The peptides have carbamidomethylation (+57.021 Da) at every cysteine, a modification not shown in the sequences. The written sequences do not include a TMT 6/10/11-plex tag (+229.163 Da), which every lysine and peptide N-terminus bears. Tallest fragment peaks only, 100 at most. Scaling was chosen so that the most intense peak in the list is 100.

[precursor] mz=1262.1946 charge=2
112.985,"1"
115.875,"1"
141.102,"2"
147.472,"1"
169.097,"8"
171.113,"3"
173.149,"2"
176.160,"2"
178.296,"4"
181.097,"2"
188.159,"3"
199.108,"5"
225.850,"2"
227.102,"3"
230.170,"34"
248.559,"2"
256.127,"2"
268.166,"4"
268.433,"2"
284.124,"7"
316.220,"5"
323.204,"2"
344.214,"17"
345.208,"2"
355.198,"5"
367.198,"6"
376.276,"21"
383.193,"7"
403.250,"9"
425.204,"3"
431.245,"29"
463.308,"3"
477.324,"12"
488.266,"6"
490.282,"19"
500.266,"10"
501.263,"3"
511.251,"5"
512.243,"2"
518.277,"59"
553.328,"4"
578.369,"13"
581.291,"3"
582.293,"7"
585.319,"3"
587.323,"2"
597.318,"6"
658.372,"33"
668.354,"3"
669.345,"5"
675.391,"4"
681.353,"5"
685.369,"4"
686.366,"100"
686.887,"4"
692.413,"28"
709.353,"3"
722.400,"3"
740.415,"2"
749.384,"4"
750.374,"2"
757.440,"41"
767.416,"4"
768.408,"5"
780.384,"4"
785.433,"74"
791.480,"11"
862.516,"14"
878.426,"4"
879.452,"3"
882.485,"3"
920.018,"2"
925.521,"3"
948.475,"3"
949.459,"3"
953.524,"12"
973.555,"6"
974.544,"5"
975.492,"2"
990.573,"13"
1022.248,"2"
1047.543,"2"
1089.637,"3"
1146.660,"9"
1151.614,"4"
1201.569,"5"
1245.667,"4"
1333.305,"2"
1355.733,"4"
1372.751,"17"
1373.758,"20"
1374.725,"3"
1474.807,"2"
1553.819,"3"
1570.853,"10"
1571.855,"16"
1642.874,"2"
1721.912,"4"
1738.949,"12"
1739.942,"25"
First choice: NSSPAVPAPTPEGVQAVNTTK (almost certain)
Precursor error: +0.0 ppm; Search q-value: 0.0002; Taxon: Mus musculus; Precursor neutral mass: 2522.375 Da; Stretches of unproven order: P4-A5, P9-T10, P11-E12
Annotation: 141.102 [int. PA-28], 169.097 [int. PA], 171.113 [int. AV], 181.097 [int. PT-18], 199.108 [int. PT], 227.102 [int. PE], 230.170 [whole tag], 256.127 [int. SPA], 268.166 [int. PAV], 284.124 [int. PEG], 316.220 [a1], 344.214 [b1], 355.198 [int. SPAV], 367.198 [int. PAPT], 376.276 [y1], 383.193 [int. PEGV], 403.250 [a2], 425.204 [int. PTPE], 431.245 [b2], 477.324 [y2], 490.282 [a3], 500.266 [b3-18], 511.251 [int. PEGVQ], 518.277 [b3], 578.369 [y3], 581.291 [int. PTPEGV], 597.318 [b4-18], 658.372 [a5], 668.354 [b5-18], 669.345 [b5-17], 675.391 [y4-17], 686.366 [b5], 686.887 [y11(2+)], 692.413 [y4], 757.440 [a6], 767.416 [b6-18], 768.408 [b6-17], 785.433 [b6], 791.480 [y5], 862.516 [y6], 882.485 [b7], 953.524 [b8], 973.555 [y7-17], 990.573 [y7], 1089.637 [y8], 1146.660 [y9], 1151.614 [b10], 1355.733 [y11-17], 1372.751 [y11], 1373.758 [y11 M+1], 1553.819 [y13-17], 1570.853 [y13], 1571.855 [y13 M+1], 1721.912 [y15-17], 1738.949 [y15], 1739.942 [y15 M+1]

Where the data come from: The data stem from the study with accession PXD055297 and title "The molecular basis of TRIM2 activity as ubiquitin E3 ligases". The study covers Homo sapiens and Mus musculus. The study identifies ubiquitination substrates of the E3 ligase TRIM2 with ubiquitin-specific proximity labelling and TMT proteomics in transfected HEK293-T cells, maps TMEM106B ubiquitination sites and interactors, and profiles the full proteome of wild type versus TRIM2/TRIM3 double knockout mouse stem cell-derived neurons. The protein sample was treated with trypsin for digestion. Fragmentation method: HCD.